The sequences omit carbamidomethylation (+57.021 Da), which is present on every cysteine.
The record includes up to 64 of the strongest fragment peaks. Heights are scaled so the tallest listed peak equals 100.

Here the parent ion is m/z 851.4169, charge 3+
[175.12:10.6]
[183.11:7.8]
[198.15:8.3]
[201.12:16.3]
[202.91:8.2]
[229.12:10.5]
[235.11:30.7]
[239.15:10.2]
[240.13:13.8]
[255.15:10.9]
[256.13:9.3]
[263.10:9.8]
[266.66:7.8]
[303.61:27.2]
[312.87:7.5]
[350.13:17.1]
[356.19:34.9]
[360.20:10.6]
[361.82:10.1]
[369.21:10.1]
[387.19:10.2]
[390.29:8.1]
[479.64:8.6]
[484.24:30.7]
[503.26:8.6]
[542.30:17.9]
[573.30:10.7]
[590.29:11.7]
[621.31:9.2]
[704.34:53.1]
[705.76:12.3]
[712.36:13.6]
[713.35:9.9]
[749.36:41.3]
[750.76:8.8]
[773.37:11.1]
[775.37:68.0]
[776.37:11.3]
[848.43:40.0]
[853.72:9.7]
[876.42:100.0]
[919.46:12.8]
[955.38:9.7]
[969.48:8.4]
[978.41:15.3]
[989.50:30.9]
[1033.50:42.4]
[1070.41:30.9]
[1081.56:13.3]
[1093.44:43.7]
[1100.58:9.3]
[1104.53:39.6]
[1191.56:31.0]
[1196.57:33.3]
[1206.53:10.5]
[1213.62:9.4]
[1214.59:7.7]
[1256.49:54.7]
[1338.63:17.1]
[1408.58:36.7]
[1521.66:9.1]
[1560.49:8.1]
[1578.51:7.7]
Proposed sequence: QKTGLDSPTGIDFSDITANSFTVH at M+1
Certainty: strong, 90%
Not ruled out: none
Explained intensity: 52% | Protein: Fibronectin (FN1, P02751) | Residues: 1445-1468 | Taxon: Homo sapiens | Precursor neutral mass: 2551.229 Da (M+1 peak)
Fragment assignments:
internal TV-H2O 183.11
internal TV 201.12
internal LD 229.12
internal FS 235.11
b2-H2O+ 239.15
b2-NH3+ 240.13
y2+ 255.15
internal PTG 256.13
internal DF 263.10
internal DFS 350.13
y3+ 356.19
internal PTGI 369.21
internal TGLD 387.19
b10-H2O++ 484.24
y4+ 503.26
y5+ 590.29
y6+ 704.34
b7-H2O+ 712.36
b7-NH3+ 713.35
y7+ 775.37
y8+ 876.42
y9+ 989.50
b11-NH3+ 1081.56
y10+ 1104.53
y11+ 1191.56
b12-NH3+ 1196.57
y12+ 1338.63

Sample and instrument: The sample comes from Homo sapiens. Recorded for this sample: strain: primary adipose-derived stem cells; medium: StemPro E8 serum- and albumin-free medium; time: 24 h preconditioning; method: nanoUPLC C18 reversed phase, Q Exactive Plus, positive mode, label-free. Fragmentation: HCD.